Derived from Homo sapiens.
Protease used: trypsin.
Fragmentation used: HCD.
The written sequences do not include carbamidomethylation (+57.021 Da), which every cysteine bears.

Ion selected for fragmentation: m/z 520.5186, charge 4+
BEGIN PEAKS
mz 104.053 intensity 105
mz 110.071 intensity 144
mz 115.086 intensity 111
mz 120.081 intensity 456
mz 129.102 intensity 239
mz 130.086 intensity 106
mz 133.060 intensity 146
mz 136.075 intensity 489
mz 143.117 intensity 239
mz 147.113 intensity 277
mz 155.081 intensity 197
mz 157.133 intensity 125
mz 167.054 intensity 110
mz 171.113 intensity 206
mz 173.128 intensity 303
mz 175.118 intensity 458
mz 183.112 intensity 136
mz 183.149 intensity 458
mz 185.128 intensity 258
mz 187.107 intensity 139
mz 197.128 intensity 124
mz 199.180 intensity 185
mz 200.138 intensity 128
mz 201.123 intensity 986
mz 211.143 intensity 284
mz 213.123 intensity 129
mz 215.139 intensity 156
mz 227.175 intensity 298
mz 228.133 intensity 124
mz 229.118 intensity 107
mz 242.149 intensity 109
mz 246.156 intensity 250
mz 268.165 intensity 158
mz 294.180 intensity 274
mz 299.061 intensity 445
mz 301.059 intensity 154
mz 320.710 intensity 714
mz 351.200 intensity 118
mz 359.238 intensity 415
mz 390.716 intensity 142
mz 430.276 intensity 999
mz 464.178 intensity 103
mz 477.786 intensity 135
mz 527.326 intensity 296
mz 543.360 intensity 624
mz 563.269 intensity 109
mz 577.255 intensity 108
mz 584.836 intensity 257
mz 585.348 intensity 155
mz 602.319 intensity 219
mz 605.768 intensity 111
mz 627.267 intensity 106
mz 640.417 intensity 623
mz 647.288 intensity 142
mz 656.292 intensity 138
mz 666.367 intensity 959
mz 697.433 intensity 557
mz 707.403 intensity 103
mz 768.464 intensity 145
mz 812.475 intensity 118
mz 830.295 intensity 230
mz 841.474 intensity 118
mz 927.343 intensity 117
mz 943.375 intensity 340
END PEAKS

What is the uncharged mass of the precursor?
The expression (m/z − 1.00728) × 4 evaluates to 2078.045 Da.

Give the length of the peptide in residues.
The peptide has 20 residues.

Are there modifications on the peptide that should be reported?
No, none.

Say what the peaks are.
430.276 y4 | 201.123 b2 | 320.710 y6^2 | 543.360 y5 | 640.417 y6 | 697.433 y7 | 175.118 y1 | 183.149 internal-PL-CO | 359.238 y3 | 943.375 b8 | 173.128 a2 | 211.143 internal-PL | 185.128 internal-LA | 246.156 y2 | 143.117 internal-LG-CO | 171.113 internal-LG | 155.081 internal-GP | 268.165 internal-PLG | 768.464 y8 | 110.071 imm(H) | 647.288 b12-H2O^2 | 656.292 b12^2 | 183.112 b2-H2O | 157.133 internal-LA-CO | 605.768 b11^2 | 577.255 b10^2 | 104.053 imm(M)

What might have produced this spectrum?
ISMSHEEEPLGTAGPLALAR, 99%

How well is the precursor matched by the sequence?
The mass error is -0.6 ppm, as the calculated m/z is 520.5189.

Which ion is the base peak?
The ion y4 accounts for m/z 430.276: the last 4 residues (ALAR), charge 1+.